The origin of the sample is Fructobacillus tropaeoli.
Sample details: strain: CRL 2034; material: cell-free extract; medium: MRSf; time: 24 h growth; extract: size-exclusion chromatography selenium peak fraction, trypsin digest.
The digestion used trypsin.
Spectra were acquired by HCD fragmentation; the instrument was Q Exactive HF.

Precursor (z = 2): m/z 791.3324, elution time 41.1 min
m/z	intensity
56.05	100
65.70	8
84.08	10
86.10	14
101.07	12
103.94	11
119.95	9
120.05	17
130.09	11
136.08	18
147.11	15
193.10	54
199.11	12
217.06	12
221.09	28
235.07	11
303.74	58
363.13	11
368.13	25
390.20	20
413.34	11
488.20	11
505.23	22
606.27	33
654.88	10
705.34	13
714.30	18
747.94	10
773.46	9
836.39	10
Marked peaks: 84.08 is imm. K-17; 101.07 is imm. Q; 130.09 is y1-17; 136.08 is imm. Y; 147.11 is y1; 193.10 is a2; 217.06 is internal-M[Oxidation]S-18; 221.09 is b2; 235.07 is internal-M[Oxidation]S; 368.13 is b3; 390.20 is y3; 488.20 is y4-17; 505.23 is y4; 606.27 is y5; 705.34 is y6; 836.39 is y7
Top hit: GYM[Oxidation]SQYMVTDNEK - 0.98
Formula: C66H100N16O25S2 | Mass error: +1.0 ppm | Intensity explained: 50% | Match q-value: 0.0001 | Source protein: Chaperonin GroEL (groEL, A0A3F3GZF0) | Position in protein: 196-208 | Residues the ladder does not order: G1-Y2, S4-Y6, N11-E12